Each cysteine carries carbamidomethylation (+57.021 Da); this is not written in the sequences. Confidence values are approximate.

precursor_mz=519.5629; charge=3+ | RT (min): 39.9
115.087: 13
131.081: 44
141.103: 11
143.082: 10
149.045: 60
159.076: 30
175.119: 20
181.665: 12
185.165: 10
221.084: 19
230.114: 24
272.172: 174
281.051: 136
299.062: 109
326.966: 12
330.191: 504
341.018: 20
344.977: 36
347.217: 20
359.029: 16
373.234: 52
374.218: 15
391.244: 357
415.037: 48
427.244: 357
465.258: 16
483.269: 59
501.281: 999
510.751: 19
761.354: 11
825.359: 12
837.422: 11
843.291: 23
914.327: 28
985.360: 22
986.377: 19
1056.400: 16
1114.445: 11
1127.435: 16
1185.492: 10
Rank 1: SAAAAAGADEW(diox)HDPR - unlikely
Fragment matches: a2 (131.081), b2 (159.076), y1 (175.119), b3 (230.114), y2 (272.172), y9 (1114.445), y10 (1185.492)

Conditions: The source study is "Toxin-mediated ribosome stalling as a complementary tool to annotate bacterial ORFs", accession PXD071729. Sample species: Mycobacterium tuberculosis H37Rv. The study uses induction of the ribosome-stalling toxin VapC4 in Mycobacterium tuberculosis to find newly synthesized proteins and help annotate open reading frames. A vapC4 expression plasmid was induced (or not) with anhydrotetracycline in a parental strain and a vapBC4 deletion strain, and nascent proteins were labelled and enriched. Proteolysis: trypsin. Tandem mass spectra were obtained on Orbitrap Eclipse.